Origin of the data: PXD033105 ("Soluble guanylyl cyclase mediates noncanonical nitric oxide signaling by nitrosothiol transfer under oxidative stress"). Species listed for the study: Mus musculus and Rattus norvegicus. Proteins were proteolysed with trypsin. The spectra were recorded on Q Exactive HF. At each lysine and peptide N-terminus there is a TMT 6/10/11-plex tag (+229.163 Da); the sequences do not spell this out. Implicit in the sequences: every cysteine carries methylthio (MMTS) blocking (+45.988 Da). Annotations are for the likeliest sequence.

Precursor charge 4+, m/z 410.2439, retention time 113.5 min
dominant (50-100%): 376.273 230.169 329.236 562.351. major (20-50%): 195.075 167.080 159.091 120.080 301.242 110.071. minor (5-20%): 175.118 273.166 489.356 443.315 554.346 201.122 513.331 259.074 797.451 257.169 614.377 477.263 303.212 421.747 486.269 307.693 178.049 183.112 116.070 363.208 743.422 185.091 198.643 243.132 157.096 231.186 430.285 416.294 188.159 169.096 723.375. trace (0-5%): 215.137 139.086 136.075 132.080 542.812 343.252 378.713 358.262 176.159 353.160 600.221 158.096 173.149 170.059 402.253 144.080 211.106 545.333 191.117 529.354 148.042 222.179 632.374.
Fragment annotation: 376.273 (y1+ +K), 513.331 (y2+ +H), 257.169 (y2++), 614.377 (y3+ +T), 307.693 (y3++), 743.422 (y4+ +E), 421.747 (y5++ +V), 486.269 (y6++ +E), 542.812 (y7++ +I), 329.236 (b1+ +V), 554.346 (b3+ +PQ), 358.262 (y1-H2O+), 363.208 (y4-H2O++), 477.263 (y6-H2O++), 301.242 (a1+), 110.071 (Imm-H), 230.169 (intact tag)
ID: VPQIEVETHK
Assignment confidence: confident
Elemental formula: C68[13C]8H126N16[15N]2O21
Calculated mass: 1636.9554 Da
Mass error: -5.4 ppm
Intensity explained: 49%
Bonds covered: 8 of 9
Precursor neutral mass: 1636.946 Da
Residues the ladder does not order: P2-Q3